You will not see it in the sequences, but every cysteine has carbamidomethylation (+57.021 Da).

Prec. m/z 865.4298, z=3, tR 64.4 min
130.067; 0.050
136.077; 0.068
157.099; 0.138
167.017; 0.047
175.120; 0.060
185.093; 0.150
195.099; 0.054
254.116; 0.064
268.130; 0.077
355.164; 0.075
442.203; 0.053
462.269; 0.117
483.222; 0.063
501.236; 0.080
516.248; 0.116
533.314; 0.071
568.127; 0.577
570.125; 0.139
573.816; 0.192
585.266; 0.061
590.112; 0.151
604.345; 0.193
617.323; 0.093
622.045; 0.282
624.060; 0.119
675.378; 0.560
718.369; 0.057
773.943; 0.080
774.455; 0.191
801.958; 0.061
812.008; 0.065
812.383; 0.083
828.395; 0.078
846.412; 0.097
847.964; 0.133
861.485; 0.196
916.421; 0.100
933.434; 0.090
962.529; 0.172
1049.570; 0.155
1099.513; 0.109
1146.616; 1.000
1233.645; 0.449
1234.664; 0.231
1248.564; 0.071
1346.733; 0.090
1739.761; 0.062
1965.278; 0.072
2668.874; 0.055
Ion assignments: y1 at 175.120 | y4 at 462.269 | y5 at 533.314 | y6 at 604.345 | y7 at 675.378 | y8 at 774.455 | y9 at 861.485 | y10 at 962.529 | y11 at 1049.570 | y12 at 1146.616 | y12^2 at 573.816 | y13 at 1233.645 | y13^2 at 617.323 | y14 at 1346.733 | b8 at 846.412 | b9 at 933.434 | b12 at 1248.564 | b2-18 at 185.093 | b5-18 at 501.236 | b8-18 at 828.395 | b9-17 at 916.421 | b11-18 at 1099.513 | internal-PSMLS at 516.248
Plausible peptides: {"TTNTTQAQSPSMLSPSTSVAAASSLR": "99%"}
Formula: C105H180N32O42S
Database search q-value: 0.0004
Order taken from the database: T1-Q8, P10-M12, S23-L25

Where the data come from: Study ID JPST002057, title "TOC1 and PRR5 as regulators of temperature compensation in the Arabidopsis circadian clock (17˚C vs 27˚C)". The sample derives from Arabidopsis thaliana. Proteolysis was carried out with trypsin. Fragmentation: HCD; instrument: Orbitrap Exploris 480.